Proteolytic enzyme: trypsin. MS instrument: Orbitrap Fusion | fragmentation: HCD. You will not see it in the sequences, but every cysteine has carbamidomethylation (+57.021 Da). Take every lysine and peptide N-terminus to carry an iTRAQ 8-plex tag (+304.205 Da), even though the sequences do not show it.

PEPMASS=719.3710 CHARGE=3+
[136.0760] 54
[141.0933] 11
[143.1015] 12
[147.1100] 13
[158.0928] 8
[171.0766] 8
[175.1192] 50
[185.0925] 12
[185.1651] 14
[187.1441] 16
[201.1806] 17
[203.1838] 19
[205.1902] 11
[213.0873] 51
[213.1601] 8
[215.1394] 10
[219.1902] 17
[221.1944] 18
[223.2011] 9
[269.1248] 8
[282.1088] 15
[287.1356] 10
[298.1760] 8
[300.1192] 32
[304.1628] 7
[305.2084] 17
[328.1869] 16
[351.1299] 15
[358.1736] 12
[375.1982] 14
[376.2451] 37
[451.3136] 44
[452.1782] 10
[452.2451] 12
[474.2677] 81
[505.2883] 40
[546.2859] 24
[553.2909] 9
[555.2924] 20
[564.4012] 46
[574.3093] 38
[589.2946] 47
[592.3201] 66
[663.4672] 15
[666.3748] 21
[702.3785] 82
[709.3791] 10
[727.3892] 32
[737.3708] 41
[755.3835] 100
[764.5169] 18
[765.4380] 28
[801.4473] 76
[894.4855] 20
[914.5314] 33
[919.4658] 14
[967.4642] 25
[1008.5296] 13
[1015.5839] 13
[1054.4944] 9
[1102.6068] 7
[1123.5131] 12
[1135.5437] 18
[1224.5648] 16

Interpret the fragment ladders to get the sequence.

A neutral mass of 2155.091 Da follows from the precursor at m/z 719.3710 with charge 3+.

y series, C-terminal residue first, counted from water plus a proton (19.018):
y1 175.1192: +156.1014 = R
y2 304.1628: +129.0436 = E
y3 375.1982: +71.0354 = A
y4 474.2677: +99.0695 = V
y5 589.2946: +115.0269 = D
y6 702.3785: +113.0839 = L/I
y7 801.4473: +99.0688 = V
y8 914.5314: +113.0841 = L/I
y9 1015.5839: +101.0525 = T
y10 1102.6068: +87.0229 = S
From the last y ion to the whole peptide (MH+): 1053.49 = a stretch of undetermined residues

The b ions, taken from the N-terminus, build up from a proton (1.007):
b1 376.2451: +375.2378 = A with the terminal +304.21
b2 505.2883: +129.0432 = E
b3 592.3201: +87.0318 = S
b4 755.3835: +163.0634 = Y
b6 967.4642: +212.0807 = a gap that could be D + P
b7 1054.4944: +87.0302 = S

What the steps support is AESY(212.0807 Da)SSTLVLDVAER; they leave the rest open. Leu and Ile weigh the same, so both are written L.

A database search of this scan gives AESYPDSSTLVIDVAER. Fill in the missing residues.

212.0807: PD, 212.080 by calculation
Its calculated mass is 2155.095 Da, and the precursor gives 2155.091.

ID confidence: almost certain
Identified fragments:
* 136.0760 = imm(Y)
* 158.0928 = y1-NH3
* 175.1192 = y1
* 185.0925 = PD-CO internal
* 185.1651 = LV-CO internal
* 187.1441 = TL-CO internal
* 213.0873 = PD internal
* 213.1601 = LV internal
* 215.1394 = TL internal
* 282.1088 = PDS-H2O internal
* 287.1356 = y2-NH3
* 300.1192 = PDS internal
* 304.1628 = y2
* 328.1869 = VID internal
* 358.1736 = y3-NH3
* 375.1982 = y3
* 376.2451 = b1
* 474.2677 = y4
* 505.2883 = b2
* 574.3093 = b3-H2O
* 589.2946 = y5
* 592.3201 = b3
* 702.3785 = y6
* 727.3892 = a4
* 737.3708 = b4-H2O
* 755.3835 = b4
* 801.4473 = y7
* 914.5314 = y8
* 967.4642 = b6
* 1015.5839 = y9
* 1054.4944 = b7
* 1102.6068 = y10
* 1123.5131 = b8-H2O
* 1224.5648 = b9-H2O